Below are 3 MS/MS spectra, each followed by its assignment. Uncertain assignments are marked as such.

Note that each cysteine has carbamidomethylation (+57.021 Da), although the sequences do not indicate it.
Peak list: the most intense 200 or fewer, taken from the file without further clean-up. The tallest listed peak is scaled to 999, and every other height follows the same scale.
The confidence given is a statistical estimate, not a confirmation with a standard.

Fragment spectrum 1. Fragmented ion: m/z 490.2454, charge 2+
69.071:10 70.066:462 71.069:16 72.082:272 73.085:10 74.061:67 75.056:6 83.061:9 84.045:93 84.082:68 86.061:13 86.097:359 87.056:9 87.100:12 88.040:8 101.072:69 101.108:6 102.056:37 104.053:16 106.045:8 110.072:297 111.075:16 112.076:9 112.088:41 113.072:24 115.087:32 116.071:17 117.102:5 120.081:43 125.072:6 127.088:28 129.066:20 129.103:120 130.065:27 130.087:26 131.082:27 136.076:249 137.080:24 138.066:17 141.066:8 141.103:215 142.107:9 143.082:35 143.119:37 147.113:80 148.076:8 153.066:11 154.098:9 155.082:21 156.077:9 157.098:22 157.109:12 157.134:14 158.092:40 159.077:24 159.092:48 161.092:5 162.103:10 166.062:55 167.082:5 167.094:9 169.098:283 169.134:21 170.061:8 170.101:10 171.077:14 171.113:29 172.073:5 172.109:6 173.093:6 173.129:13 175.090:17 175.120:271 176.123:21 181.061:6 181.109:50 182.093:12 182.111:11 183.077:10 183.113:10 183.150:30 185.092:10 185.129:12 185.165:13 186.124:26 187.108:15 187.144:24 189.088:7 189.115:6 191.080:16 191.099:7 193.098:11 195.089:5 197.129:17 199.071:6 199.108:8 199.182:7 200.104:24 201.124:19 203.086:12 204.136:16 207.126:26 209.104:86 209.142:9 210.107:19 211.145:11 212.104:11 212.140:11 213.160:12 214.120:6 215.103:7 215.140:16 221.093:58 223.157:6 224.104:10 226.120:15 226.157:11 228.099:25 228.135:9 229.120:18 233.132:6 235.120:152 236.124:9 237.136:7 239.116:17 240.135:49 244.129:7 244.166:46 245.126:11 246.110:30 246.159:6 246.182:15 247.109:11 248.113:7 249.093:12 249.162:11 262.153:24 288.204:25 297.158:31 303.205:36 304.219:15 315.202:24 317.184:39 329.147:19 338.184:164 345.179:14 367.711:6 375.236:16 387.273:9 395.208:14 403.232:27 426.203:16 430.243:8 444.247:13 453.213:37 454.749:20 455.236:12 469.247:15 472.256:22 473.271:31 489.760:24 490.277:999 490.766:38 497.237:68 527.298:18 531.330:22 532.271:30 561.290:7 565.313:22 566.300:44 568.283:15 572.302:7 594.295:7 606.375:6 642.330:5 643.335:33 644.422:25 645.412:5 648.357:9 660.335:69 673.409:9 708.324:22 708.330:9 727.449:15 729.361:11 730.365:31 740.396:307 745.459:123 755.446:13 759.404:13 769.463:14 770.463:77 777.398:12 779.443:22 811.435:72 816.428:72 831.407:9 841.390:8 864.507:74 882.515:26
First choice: YGVQELDR, 0.85
Modifications: none; Formula: C42H66N12O15; Precursor error: -0.8 ppm; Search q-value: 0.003; Taxon: Streptomyces rimosus
Ion assignments:
imm. L/I	86.097
imm. V	72.082
y1	175.120
imm. Y	136.076
imm. E-H2O	84.045
y7	816.428
y5	660.335
imm. Q	101.072
b2	221.093
imm. R-NH3	112.088
y1-NH3	158.092
imm. E	102.056
y4	532.271
y3	403.232
imm. Y isotope	137.080
y1 isotope	176.123
y6	759.404
imm. L/I isotope	87.100
y1-H2O	157.109
a2	193.098
imm. V isotope	73.085
imm. D	88.040
y5-H2O	642.330

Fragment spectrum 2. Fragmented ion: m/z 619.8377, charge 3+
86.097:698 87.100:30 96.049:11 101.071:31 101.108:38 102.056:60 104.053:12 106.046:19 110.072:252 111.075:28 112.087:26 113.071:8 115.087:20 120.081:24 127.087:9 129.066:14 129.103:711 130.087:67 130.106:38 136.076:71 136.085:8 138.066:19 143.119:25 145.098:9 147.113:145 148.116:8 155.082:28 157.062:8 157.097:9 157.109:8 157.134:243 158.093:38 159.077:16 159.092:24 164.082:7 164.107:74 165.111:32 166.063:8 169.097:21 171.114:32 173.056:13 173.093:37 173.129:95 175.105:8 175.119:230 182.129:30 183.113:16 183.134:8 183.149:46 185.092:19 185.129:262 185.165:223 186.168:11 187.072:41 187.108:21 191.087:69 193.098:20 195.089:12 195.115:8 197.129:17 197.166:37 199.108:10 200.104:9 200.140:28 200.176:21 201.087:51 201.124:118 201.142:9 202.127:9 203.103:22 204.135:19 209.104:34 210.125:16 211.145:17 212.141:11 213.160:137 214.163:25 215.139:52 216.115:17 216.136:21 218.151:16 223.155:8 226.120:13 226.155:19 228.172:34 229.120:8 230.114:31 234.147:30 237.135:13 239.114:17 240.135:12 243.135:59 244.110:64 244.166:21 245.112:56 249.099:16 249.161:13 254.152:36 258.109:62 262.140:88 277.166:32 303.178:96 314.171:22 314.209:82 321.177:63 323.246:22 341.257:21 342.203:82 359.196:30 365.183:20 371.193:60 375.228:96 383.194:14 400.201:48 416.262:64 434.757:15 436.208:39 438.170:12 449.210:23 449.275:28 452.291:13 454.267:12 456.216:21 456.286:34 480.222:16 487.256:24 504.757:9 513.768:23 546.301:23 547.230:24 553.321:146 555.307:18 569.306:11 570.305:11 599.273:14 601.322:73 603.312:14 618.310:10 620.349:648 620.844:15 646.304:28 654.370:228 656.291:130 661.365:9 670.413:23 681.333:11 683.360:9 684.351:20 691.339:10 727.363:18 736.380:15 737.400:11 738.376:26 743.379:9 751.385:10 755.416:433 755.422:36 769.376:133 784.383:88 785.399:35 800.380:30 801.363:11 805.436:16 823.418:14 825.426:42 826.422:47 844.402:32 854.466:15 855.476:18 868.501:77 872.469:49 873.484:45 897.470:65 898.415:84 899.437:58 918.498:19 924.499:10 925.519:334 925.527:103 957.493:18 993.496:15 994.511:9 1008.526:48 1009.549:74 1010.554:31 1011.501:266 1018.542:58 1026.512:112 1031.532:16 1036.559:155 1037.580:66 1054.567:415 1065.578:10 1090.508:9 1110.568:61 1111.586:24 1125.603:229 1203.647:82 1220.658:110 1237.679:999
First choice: not identified

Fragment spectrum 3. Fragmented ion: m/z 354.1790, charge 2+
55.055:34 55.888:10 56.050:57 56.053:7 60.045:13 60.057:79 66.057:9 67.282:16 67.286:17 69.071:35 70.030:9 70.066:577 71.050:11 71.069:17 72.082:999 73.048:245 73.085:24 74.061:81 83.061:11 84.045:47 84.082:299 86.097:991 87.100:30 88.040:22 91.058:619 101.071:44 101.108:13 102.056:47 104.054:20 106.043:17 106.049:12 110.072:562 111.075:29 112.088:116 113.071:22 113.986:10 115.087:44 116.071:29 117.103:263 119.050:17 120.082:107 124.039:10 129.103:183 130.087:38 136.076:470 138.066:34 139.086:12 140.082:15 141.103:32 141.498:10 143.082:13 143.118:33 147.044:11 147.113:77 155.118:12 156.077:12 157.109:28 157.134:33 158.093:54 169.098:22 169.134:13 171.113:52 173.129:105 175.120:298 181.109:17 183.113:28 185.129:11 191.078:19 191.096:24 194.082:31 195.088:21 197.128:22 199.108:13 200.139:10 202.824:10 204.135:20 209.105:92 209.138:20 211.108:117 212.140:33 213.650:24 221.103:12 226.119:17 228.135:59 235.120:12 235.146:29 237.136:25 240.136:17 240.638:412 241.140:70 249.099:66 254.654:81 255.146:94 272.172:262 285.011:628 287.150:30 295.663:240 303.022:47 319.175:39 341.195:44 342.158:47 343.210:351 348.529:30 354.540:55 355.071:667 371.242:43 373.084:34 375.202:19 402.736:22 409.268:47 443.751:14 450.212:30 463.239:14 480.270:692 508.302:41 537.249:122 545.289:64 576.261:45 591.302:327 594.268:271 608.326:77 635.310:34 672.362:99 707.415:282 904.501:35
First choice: IGSMGSR, 0.75
Ion assignments:
imm. L/I	86.097
y1	175.120
y6	594.268
y5	537.249
imm. R-NH3	112.088
y1-NH3	158.093
b2	171.113
y6-H2O	576.261
y3	319.175
a2	143.118
imm. L/I isotope	87.100
y4	450.212
y1-H2O	157.109
imm. M	104.054
b3-H2O	240.136
imm. S	60.045

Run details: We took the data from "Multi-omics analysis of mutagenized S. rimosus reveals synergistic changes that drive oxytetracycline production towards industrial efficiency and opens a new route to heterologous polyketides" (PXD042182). The sample under study is from Streptomyces rimosus subsp. rimosus. Multi-omics comparison of wild-type Streptomyces rimosus with a classical-mutagenesis oxytetracycline hyperproducer, and a derivative in which the oxytetracycline cluster was deleted, grown in mannitol minimal medium. Label-free proteomes were taken during the oxytetracycline production phase (24 h) in biological triplicates. The runs here are MaxQuant peak-list partitions that each contain spectra from all samples. The digesting enzyme was trypsin. Instrument = Q Exactive HF. Processing: isotope clusters collapsed and converted to charge 1; other peaks left as measured.